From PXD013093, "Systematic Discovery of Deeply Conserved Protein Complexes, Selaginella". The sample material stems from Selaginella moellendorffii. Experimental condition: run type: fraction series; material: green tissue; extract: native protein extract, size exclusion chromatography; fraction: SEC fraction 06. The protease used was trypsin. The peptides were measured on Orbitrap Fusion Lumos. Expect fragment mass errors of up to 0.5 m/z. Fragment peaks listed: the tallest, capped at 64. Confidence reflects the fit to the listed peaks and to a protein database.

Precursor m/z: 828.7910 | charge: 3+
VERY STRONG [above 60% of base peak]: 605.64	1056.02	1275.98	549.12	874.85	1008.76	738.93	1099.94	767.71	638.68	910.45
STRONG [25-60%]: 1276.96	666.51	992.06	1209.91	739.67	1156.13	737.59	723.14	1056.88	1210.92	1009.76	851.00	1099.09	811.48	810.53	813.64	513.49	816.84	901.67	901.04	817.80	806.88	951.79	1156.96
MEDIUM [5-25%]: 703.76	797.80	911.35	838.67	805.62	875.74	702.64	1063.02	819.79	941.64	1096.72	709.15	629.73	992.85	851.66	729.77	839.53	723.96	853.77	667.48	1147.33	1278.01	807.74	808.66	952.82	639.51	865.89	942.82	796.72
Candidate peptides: {"RPSGVSAVEAAALPVAGLTAYQSLR": "99%"}
Mods: none
Error: +0.6 ppm
Explained intensity: 54%
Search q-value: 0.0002
Assigned peaks: 666.51 y5; 737.59 y6; 838.67 y7; 951.79 y8; 1008.76 y9; 1275.98 y12; 638.68 y12++; 513.49 b11++; 1096.72 b12; 549.12 b12++; 1209.91 b13; 605.64 b13++; 703.76 b15++; 738.93 b16++; 767.71 b17++; 874.85 b19++; 910.45 b20++; 1056.02 b22++; 1099.09 b23++; 629.73 y12-H2O++; 667.48 y5 M+1; 952.82 y8 M+1; 1009.76 y9 M+1; 1210.92 b13 M+1; 1276.96 y12 M+1